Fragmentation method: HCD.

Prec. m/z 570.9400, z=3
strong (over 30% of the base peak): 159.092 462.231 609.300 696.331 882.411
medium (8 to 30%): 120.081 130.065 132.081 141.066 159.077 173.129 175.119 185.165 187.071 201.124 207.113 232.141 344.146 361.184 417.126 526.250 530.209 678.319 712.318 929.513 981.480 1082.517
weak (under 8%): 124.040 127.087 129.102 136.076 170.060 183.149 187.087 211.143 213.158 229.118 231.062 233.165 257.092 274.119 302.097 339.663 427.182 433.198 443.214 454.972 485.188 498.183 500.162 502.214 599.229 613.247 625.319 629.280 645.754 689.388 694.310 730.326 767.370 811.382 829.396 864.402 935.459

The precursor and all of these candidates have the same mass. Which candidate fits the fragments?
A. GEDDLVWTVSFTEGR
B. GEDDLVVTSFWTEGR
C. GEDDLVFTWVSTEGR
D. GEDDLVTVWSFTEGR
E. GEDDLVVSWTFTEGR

D (GEDDLVTVWSFTEGR). Number of matched b and y ions: 12 for A, 12 for B, 11 for C, 16 for D and 11 for E.

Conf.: high
Fragment annotation: 120.081 imm. F, 159.077 a2, 159.092 imm. W, 173.129 internal VT-28, 175.119 y1, 185.165 internal LV-28, 187.071 b2, 201.124 internal VT, 213.158 internal LV, 229.118 internal DL, 231.062 internal DD, 232.141 y2, 274.119 internal WS, 302.097 b3, 339.663 y6-18^2, 344.146 internal DDL, 361.184 y3, 417.126 b4, 433.198 y7-17^2, 443.214 internal DDLV, 462.231 y4, 502.214 a5, 530.209 b5, 609.300 y5, 629.280 b6, 678.319 y6-18, 696.331 y6, 712.318 b7-18, 730.326 b7, 811.382 b8-18, 829.396 b8, 864.402 y7-18, 882.411 y7, 981.480 y8, 1082.517 y9